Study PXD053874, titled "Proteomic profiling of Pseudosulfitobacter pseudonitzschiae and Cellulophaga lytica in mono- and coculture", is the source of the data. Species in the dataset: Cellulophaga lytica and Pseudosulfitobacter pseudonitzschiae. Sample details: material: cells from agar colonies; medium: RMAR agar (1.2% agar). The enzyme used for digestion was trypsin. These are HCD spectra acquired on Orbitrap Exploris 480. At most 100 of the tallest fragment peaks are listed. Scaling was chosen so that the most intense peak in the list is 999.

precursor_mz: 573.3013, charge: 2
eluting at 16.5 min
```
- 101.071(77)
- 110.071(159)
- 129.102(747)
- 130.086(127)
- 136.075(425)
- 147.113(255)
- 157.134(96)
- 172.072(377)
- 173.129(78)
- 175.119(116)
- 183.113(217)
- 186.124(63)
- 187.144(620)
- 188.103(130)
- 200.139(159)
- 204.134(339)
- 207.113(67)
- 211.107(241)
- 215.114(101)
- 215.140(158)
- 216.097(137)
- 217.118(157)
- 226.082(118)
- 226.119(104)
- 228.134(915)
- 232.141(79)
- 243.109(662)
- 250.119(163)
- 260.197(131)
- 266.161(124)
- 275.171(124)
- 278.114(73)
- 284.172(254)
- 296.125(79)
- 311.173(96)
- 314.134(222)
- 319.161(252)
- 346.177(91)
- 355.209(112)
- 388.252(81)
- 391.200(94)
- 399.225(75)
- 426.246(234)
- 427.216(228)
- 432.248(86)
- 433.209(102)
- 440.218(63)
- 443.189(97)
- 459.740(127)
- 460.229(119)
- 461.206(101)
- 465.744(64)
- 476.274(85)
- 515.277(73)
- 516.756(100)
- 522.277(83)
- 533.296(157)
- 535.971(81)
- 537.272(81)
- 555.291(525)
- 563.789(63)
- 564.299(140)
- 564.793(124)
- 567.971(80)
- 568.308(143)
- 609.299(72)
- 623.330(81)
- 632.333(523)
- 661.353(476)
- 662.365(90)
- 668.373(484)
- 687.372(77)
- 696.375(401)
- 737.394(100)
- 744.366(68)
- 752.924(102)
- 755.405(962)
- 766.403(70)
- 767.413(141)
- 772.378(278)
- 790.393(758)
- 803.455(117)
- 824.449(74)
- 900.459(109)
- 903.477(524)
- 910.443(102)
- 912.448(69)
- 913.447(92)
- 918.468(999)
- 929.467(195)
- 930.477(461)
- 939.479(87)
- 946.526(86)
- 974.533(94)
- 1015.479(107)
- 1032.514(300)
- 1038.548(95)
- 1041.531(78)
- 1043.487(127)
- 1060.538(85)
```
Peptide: LNYSIEAAHK
Reliability: 0.99
Modifications: none; Mass error: +0.3 ppm; Matched intensity: 40%; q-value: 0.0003; From protein: Phenylalanine 4-monooxygenase (Celly_0690, F0RBQ8); Protein positions: 254-263; Taxon: Cellulophaga lytica; Measured neutral mass: 1144.588 Da
Ion assignments: 918.468 y8, 755.405 y7, 228.134 b2, 129.102 y1-H2O, 555.291 y5, 668.373 y6, 136.075 imm Y, 1032.514 y9, 147.113 y1, 284.172 y2, 211.107 b2-NH3, 426.246 y4, 110.071 imm H, 200.139 a2, 564.299 parent-H2O(2+), 130.086 y1-NH3, 459.740 y8(2+), 266.161 y2-H2O, 564.793 parent-NH3(2+), 355.209 y3, 900.459 y8-H2O, 1015.479 y9-NH3, 461.206 b4-NH3, 516.756 y9(2+), 737.394 y7-H2O, 391.200 b3, 537.272 y5-H2O